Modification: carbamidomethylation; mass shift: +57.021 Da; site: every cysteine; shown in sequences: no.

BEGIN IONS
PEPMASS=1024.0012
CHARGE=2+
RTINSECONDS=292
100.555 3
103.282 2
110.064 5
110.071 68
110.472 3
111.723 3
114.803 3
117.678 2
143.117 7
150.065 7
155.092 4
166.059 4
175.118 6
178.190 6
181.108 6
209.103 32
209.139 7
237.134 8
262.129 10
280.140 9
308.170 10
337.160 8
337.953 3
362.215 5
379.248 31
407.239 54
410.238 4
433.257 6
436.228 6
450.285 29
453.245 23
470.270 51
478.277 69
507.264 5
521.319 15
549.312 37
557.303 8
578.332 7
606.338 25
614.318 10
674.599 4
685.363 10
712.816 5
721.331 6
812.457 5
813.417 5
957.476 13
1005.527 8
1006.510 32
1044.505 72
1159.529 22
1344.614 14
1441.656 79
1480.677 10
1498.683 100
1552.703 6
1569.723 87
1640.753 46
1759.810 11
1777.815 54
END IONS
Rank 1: GLVHAAGPGQDSGSQAGSPPTR - secure, 99%
Modified residues: none; Molecular formula: C84H135N29O31; Monoisotopic mass: 2045.9879 Da; Precursor error: -0.0 ppm; Intensity explained: 83%; Bond coverage: 15 of 21; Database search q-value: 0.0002; Observed mass: 2045.988 Da
What each peak is:
110.07 → imm H
143.12 → a2
175.12 → y1
181.11 → int. HA-CO
209.10 → int. HA
209.14 → int. VH-CO
237.13 → int. VH
280.14 → int. HAA
308.17 → int. VHA
337.16 → int. HAAG
407.24 → b4
453.25 → y4-NH3
470.27 → y4
478.28 → b5
521.32 → a6
549.31 → b6
557.30 → y5
606.34 → b7
614.32 → y6
685.36 → y7
712.82 → y15-NH3++
721.33 → y15++
813.42 → y8
957.48 → y10
1044.51 → y11
1159.53 → y12
1344.61 → y14
1441.66 → y15
1480.68 → y16-H2O
1498.68 → y16
1552.70 → y17-NH3
1569.72 → y17
1640.75 → y18
1759.81 → y19-H2O
1777.82 → y19

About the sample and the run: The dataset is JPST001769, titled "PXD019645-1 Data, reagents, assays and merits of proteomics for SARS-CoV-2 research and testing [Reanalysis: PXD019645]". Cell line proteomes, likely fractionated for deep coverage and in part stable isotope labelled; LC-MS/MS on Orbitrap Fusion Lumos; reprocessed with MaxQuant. Cleavage enzyme: trypsin. MS instrument: Orbitrap Fusion Lumos.